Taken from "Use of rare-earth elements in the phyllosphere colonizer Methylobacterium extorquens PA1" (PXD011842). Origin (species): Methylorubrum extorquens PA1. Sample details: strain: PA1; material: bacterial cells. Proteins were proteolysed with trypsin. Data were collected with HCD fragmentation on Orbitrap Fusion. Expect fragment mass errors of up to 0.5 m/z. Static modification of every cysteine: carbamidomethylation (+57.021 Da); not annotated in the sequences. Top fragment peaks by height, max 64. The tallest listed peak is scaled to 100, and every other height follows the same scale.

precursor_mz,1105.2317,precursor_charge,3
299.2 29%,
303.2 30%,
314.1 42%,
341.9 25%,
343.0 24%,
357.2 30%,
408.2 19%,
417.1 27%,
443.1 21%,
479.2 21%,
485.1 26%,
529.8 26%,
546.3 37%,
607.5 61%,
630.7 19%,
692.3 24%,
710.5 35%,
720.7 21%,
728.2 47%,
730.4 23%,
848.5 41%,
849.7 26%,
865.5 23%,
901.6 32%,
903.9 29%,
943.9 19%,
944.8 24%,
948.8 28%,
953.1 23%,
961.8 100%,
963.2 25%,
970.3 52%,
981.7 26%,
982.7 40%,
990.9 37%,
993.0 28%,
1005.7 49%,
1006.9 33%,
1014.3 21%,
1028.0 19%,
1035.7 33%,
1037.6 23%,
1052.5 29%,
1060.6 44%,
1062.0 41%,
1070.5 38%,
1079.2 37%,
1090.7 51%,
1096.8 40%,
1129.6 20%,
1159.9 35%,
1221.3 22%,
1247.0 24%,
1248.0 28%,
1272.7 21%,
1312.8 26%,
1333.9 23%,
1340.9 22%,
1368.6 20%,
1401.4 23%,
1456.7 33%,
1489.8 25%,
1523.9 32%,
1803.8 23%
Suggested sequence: TPWIGHLAVDPATYSNTGVCLVITDSDVLAK
How sure: highly likely, 90%
Other contenders: -
Mass error: +1.0 ppm | Bond coverage: 7 of 30 | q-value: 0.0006 | Measured neutral mass: 3312.673 Da
What each peak is:
- a3, 357.2
- b10 2+, 546.3
- b6, 692.3
- y7-NH3, 730.4
- y8, 848.5
- y8 iso1, 849.7
- y9, 961.8
- b19 2+, 990.9
- y10, 1060.6
- b10, 1090.7
- y12, 1333.9
- y14, 1489.8